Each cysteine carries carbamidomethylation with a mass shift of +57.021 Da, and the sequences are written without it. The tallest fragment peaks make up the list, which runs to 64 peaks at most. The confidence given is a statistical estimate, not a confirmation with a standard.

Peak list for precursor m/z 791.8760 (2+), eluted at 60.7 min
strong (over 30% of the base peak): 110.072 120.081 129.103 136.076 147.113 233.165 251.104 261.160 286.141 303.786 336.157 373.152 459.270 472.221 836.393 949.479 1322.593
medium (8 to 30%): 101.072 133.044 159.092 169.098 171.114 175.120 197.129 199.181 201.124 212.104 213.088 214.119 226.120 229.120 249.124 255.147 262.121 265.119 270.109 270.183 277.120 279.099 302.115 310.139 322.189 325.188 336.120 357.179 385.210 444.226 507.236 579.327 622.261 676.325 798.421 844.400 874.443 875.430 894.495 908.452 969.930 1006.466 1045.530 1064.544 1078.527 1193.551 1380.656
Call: LFEDEITLDNMSR, probability 0.99
Mods: none; Theoretical neutral mass: 1581.7345 Da; Explained intensity: 30%; Bonds covered: 8 of 12; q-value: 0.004; From protein: Mitochondrial proton/calcium exchanger protein (LOC116298626, A0A6P8I6N8); Order not shown by the fragments: L1-F2, T7-L8, N10-S12
Identified fragments:
| m/z | ion |
|---|---|
| 120.081 | Imm-F |
| 233.165 | a2 |
| 836.393 | y7 |
| 261.160 | b2 |
| 949.479 | y8 |
| 1322.593 | y11 |
| 175.120 | y1 |
| 1193.551 | y10 |
| 622.261 | y5 |
| 507.236 | y4 |
| 1078.527 | y9 |

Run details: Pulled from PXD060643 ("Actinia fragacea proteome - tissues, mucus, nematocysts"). The origin of the sample is Actinia fragacea. The sample: extract: SDT buffer protein extract, trypsin digest. Enzymatic digestion was performed using trypsin. The mass spectrometer used was Q Exactive HF, with HCD as the fragmentation method.